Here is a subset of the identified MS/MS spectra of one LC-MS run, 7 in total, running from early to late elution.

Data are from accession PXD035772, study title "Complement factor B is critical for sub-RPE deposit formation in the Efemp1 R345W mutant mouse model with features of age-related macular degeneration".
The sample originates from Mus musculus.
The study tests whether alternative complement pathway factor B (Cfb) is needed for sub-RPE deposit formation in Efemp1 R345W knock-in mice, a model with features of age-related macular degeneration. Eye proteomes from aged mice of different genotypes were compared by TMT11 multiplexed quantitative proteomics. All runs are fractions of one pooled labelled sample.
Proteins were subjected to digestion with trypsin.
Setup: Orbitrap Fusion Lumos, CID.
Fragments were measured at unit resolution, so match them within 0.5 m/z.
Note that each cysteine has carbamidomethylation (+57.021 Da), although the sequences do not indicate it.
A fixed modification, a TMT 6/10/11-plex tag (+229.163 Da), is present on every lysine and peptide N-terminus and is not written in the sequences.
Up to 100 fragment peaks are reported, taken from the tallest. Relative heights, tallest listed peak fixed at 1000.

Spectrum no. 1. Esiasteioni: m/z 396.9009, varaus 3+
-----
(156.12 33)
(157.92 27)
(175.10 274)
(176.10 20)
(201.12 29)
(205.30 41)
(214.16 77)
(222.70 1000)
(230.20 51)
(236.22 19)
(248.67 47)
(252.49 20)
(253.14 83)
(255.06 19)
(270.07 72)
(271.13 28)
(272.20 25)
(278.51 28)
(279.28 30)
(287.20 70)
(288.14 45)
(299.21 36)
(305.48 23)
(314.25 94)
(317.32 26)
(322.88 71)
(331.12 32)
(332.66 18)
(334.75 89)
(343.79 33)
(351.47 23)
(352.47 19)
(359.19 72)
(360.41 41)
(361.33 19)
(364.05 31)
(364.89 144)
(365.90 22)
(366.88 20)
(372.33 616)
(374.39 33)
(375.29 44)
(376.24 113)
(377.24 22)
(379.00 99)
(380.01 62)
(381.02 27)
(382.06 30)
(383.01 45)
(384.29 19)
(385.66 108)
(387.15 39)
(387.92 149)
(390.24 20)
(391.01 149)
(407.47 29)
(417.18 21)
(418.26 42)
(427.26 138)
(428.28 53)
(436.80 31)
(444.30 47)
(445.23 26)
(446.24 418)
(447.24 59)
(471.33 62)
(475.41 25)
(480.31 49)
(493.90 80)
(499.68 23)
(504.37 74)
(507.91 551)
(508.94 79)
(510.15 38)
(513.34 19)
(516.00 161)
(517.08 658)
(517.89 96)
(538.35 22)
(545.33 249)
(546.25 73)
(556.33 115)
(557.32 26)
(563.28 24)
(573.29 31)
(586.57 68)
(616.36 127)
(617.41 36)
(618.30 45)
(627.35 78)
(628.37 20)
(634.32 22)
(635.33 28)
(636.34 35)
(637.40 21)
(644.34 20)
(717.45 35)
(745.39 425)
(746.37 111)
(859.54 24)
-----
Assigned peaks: y3^2 (222.70); y6^2 (372.33); b7^2 (507.91); b5 (745.39); b2 (446.24); y1 (175.10); b3 (545.33); prec-H2O^3 (391.01); y3-NH3 (427.26); b4 (616.36); y4-NH3 (556.33); b5 isotope (746.37); b3 isotope (546.25); y4^2 (287.20); b2 isotope (447.24); y3 (444.30); a2 (418.26); b4 isotope (617.41); y4 (573.29); y4-NH3 isotope (557.32); y5 (644.34)
ID: SEVAELRR (prob. 99%)
Mods: only the fixed ones
Chemical formula: C47[13C]4H90N15[15N]O16
Intensity explained: 52%
Bond coverage: 5 of 7

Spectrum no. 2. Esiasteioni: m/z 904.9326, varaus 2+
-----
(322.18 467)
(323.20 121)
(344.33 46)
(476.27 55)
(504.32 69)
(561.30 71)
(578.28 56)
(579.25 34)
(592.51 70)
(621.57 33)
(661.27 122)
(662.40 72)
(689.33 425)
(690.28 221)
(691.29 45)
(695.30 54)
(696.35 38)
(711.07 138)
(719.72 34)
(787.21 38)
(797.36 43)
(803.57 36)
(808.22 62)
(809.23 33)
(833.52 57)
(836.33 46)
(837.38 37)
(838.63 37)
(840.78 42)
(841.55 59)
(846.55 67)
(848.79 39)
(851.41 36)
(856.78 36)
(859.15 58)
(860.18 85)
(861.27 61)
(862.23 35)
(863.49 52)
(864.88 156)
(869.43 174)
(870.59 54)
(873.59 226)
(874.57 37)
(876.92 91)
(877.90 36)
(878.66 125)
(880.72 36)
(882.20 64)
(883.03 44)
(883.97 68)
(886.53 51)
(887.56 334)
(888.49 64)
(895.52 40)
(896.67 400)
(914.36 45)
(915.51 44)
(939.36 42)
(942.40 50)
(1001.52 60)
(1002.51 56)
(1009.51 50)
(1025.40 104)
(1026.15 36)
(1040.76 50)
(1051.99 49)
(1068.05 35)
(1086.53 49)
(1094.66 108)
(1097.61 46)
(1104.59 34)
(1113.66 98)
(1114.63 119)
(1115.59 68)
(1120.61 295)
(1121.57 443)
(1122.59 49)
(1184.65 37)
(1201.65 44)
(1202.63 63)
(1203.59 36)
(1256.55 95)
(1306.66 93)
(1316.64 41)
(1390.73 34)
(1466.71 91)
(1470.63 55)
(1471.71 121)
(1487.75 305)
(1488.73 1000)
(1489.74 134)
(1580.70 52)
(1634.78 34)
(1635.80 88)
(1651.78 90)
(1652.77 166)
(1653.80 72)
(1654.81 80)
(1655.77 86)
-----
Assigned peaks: y2 (322.18); b4 (689.33); b12 (1487.75); y10 (1120.61); b4 isotope (690.28); a4 (661.27); b8 (1114.63); b3 (561.30); b2 (504.32); b8 isotope (1115.59); b7 (1001.52); b12-NH3 (1470.63); y6 (695.30); a6 (886.53); b1 (344.33); b8-NH3 (1097.61); b9 (1201.65); y8 (895.52); b9-NH3 (1184.65); b13 (1634.78)
ID: NCGQPQSLSNGDFR (prob. 99%)
Mods: only the fixed ones
Chemical formula: C71[13C]4H118N23[15N]O26S
Intensity explained: 27%
Bond coverage: 10 of 13

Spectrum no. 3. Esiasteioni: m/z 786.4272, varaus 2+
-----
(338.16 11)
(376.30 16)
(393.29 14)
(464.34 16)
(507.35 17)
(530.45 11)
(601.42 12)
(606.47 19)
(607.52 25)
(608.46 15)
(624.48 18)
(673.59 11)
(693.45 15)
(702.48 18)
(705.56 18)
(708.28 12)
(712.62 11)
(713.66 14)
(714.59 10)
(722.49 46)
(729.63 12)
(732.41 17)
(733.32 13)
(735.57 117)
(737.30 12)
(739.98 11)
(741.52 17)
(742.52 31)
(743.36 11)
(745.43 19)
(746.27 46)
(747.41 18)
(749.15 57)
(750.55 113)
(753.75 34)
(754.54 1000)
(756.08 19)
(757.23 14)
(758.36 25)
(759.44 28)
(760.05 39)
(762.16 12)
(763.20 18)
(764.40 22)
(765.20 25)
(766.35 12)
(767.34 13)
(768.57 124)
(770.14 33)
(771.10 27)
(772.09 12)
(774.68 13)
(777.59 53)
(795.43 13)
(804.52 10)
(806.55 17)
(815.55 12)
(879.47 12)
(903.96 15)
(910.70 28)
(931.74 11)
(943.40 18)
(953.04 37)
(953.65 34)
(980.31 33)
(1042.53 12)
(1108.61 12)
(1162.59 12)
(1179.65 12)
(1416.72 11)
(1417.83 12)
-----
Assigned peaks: prec-H2O^2 (777.59); b6 (953.65)
ID: YATQLM(ox)NEK (prob. 90%)
Mods: oxidation on M6
Chemical formula: C63[13C]8H116N14[15N]2O21S
Intensity explained: 3%
Bond coverage: 1 of 8
Taxon: Mus musculus

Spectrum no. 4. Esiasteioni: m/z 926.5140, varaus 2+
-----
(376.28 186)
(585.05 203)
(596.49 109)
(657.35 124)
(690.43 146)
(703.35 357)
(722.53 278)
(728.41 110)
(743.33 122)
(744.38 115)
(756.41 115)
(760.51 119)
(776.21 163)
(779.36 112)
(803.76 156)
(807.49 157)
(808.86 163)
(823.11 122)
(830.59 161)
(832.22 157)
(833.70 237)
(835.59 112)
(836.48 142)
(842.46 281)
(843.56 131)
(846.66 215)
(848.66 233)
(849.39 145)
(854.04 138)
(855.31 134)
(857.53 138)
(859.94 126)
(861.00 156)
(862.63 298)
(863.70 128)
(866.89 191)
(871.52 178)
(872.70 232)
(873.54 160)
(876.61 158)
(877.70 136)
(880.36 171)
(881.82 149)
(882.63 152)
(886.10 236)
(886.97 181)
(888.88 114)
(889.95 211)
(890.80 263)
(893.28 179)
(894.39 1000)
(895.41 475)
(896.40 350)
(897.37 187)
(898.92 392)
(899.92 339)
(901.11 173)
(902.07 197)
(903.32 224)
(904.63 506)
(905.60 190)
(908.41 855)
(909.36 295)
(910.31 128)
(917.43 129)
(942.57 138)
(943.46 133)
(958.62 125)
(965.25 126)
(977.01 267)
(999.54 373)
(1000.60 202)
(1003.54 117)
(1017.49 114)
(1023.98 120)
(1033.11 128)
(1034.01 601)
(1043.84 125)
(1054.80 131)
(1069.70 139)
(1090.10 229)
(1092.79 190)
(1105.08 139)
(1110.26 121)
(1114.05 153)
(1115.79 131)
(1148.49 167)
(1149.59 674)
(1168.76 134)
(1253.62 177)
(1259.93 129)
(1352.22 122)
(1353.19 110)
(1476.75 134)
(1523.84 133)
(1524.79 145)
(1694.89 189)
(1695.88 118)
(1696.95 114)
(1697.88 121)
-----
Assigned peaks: y9 (1149.59); b5 (703.35); y6 (848.66); y8 (1092.79); y1 (376.28); y4 (690.43); y13 isotope (1524.79); b7 (857.53); b13 (1476.75); y13 (1523.84); prec-H2O^2 (917.43); b6 (760.51)
ID: VSGTEGPFGTSNIK (prob. 90%)
Mods: only the fixed ones
Chemical formula: C76[13C]8H136N18[15N]2O26
Intensity explained: 13%
Bond coverage: 7 of 13
Taxon: Mus musculus

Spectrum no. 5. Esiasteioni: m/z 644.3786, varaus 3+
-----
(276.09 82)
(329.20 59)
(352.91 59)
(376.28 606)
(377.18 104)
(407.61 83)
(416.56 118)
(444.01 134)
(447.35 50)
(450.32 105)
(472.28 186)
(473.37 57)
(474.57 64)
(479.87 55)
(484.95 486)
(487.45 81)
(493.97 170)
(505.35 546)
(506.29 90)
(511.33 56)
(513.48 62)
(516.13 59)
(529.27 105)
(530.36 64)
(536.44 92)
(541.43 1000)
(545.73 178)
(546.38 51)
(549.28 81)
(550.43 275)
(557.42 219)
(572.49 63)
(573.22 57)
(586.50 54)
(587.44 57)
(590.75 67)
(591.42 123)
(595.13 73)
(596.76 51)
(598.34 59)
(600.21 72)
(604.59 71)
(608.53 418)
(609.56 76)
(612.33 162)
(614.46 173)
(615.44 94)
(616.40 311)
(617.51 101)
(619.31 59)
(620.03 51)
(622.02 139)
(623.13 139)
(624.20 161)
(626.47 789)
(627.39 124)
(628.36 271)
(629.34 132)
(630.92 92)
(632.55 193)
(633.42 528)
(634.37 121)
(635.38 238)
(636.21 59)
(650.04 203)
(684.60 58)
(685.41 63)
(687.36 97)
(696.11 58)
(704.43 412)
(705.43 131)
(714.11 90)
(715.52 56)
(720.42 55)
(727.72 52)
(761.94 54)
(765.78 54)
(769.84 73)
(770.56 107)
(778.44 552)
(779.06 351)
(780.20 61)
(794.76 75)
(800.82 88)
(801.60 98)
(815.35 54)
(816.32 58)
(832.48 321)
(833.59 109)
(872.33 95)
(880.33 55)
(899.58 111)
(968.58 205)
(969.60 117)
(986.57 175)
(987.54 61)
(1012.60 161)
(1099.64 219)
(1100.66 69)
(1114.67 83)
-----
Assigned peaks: b8-H2O^2 (541.43); y1 (376.28); b12^2 (778.44); y2 (505.35); y3 (633.42); b7-H2O^2 (484.95); y4 (704.43); y5 (832.48); y3-NH3 (616.40); b8^2 (550.43); b8 (1099.64); b7-H2O (968.58); b10^2 (650.04); b7 (986.57); b9^2 or a4 (614.46); b7^2 (493.97); y4 isotope (705.43); y3 isotope (634.37); b7-H2O isotope (969.60); b6 (899.58); y5 isotope (833.59); b5 (770.56); b3 (529.27); b6^2 (450.32); y1 isotope (377.18); y3-NH3 isotope (617.51); y4-NH3 (687.36); y2 isotope (506.29); b11^2 (714.11); b8 isotope (1100.66); b7 isotope (987.54); b1 (329.20); b3-H2O (511.33)
ID: VISLQESIQAQEK (prob. 99%)
Mods: only the fixed ones
Chemical formula: C79[13C]8H149N19[15N]2O27
Intensity explained: 51%
Bond coverage: 10 of 12
Taxon: Mus musculus

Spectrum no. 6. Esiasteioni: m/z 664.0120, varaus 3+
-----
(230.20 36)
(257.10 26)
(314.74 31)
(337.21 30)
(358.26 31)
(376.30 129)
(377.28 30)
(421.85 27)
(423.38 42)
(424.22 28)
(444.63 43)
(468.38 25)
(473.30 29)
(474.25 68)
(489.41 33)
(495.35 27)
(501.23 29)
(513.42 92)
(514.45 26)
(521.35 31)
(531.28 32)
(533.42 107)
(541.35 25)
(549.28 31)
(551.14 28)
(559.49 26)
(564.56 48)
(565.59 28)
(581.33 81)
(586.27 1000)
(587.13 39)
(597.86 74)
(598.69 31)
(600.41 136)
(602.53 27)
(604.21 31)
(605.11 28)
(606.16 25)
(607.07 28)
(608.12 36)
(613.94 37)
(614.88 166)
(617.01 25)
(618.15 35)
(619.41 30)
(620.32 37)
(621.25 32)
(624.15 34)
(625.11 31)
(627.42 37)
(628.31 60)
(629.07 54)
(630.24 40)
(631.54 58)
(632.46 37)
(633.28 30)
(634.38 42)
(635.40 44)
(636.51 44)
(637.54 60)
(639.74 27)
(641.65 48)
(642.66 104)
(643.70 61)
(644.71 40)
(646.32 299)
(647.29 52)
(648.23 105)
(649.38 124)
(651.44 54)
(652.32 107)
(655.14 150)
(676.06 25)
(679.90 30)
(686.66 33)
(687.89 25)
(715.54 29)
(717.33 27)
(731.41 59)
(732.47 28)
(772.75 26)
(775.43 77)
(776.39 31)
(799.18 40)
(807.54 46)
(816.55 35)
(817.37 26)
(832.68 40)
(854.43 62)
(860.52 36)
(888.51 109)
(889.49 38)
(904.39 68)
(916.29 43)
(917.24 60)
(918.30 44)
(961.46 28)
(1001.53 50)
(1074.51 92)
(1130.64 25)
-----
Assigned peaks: b4 (646.32); y3 (600.41); y1 (376.30); b6 (888.51); y2 (513.42); b5 (775.43); b4-H2O (628.31); y4 (731.41); b4 isotope (647.29); b7 (1001.53); b6 isotope (889.49); y5 (860.52); b5 isotope (776.39); y1 isotope (377.28); y4 isotope (732.47); y2 isotope (514.45); b8 (1130.64); b3-H2O (541.35)
ID: EEASEILEEMSHK (prob. 99%)
Mods: only the fixed ones
Chemical formula: C79[13C]8H142N18[15N]2O30S
Intensity explained: 22%
Bond coverage: 9 of 12
Taxon: Mus musculus

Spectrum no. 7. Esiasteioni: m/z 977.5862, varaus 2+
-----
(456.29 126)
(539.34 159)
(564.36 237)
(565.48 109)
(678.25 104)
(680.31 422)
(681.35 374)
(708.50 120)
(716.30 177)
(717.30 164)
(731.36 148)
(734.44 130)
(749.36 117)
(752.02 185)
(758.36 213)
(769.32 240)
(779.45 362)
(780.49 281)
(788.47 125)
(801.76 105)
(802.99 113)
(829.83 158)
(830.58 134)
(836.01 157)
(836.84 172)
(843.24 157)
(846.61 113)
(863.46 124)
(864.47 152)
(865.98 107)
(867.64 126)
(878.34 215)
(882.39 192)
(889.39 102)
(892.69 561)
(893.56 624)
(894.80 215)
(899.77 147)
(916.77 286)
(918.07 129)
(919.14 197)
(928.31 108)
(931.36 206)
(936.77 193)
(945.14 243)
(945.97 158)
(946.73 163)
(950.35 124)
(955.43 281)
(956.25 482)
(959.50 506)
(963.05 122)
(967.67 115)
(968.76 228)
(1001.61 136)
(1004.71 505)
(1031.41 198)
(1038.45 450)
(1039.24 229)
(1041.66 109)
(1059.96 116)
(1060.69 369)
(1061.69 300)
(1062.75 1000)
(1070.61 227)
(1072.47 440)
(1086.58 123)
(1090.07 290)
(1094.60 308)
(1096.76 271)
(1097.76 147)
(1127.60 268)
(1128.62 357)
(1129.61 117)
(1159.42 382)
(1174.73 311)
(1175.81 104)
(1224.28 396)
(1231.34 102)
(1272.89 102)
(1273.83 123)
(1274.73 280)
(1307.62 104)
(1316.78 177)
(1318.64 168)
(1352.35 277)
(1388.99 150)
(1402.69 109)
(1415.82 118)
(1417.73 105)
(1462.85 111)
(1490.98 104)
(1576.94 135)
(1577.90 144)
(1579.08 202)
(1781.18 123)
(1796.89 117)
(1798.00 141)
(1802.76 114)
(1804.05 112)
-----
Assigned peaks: y7 (1062.75); b6 (892.69); b4 (680.31); b5 (779.45); y9 (1274.73); prec-H2O^2 (968.76); b12 (1579.08); b10 (1316.78); y2 (539.34); y5 (864.47); y12 (1577.90); y4-NH3 (734.44); b11 (1415.82); y5-H2O (846.61); y11 (1490.98)
ID: FSTDVLPTLLVYK (prob. 99%)
Mods: only the fixed ones
Chemical formula: C88[13C]8H154N16[15N]2O24
Intensity explained: 20%
Bond coverage: 9 of 12
Taxon: Mus musculus